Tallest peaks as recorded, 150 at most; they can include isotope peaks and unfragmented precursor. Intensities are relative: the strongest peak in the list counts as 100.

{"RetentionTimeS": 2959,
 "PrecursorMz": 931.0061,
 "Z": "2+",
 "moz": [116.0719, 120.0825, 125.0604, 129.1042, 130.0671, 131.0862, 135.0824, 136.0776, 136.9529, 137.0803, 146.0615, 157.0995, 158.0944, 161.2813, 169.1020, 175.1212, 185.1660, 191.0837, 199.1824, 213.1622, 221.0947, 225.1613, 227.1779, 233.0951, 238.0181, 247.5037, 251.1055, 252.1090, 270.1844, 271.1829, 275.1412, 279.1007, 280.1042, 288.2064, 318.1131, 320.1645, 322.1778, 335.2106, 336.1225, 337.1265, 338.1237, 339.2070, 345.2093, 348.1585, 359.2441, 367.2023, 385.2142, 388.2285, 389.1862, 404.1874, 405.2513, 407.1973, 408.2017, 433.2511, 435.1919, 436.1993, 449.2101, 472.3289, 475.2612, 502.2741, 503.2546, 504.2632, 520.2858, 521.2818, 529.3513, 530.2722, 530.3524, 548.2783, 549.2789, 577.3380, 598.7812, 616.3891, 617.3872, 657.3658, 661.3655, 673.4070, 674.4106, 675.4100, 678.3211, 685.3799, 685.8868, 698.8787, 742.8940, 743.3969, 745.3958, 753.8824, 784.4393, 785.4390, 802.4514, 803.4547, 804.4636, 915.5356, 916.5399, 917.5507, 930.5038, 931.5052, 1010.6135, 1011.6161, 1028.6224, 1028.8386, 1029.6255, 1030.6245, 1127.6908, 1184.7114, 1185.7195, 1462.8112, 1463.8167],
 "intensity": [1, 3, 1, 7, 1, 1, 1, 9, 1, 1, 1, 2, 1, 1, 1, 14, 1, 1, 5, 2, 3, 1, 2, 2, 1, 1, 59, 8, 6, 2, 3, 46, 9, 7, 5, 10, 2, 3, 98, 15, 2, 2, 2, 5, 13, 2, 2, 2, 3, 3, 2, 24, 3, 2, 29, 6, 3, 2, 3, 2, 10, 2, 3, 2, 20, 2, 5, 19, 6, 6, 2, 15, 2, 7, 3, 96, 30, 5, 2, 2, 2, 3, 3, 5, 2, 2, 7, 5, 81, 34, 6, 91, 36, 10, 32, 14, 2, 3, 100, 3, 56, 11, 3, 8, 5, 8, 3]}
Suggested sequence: [Acetyl]-ISRDYGVLLEGSGLALR [highly likely, 90%]
Theoretical neutral mass: 1860.0105 Da | Mass error: -6.9 ppm | Intensity explained: 83% | Bonds covered: 13 of 16 | Source protein: Thioredoxin-dependent peroxide reductase, mitochondrial (PRDX3, P30048) | Position in protein: 168-184 | Taxon: Homo sapiens | Precursor neutral mass: 1859.998 Da
Ion assignments: 175.1212 y1 | 288.2064 y2 | 359.2441 y3 | 472.3289 y4 | 529.3513 y5 | 616.3891 y6 | 673.4070 y7 | 802.4514 y8 | 915.5356 y9 | 1028.6224 y10 | 1127.6908 y11 | 1184.7114 y12 | 1462.8112 y14 | 158.0944 y1-NH3 | 271.1829 y2-NH3 | 784.4393 y8-H2O | 1010.6135 y10-H2O | 742.8940 b14-H2O 2+ | 743.3969 b14-NH3 2+ | 129.1042 internal GV-CO | 157.0995 internal GV | 185.1660 internal VL-CO | 199.1824 internal LL-CO | 213.1622 internal VL | 221.0947 internal YG | 227.1779 internal LL | 251.1055 internal DY-CO | 270.1844 internal GVL | 279.1007 internal DY | 320.1645 internal YGV | 336.1225 internal DYG | 433.2511 internal YGVL | 435.1919 internal DYGV | 136.0776 imm. Y | 137.0803 imm. Y iso1 | 252.1090 internal DY-CO iso1 | 280.1042 internal DY iso1 | 337.1265 internal DYG iso1 | 436.1993 internal DYGV iso1 | 530.3524 y5 iso1 | 617.3872 y6 iso1 | 674.4106 y7 iso1 | 675.4100 y7 iso2 | 785.4390 y8-H2O iso1 | 803.4547 y8 iso1 | 804.4636 y8 iso2 | 916.5399 y9 iso1 | 917.5507 y9 iso2 | 1011.6161 y10-H2O iso1 | 1029.6255 y10 iso1 | 1030.6245 y10 iso2 | 1185.7195 y12 iso1 | 1463.8167 y14 iso1

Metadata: The analysed material came from Homo sapiens. Method used for fragmentation: HCD.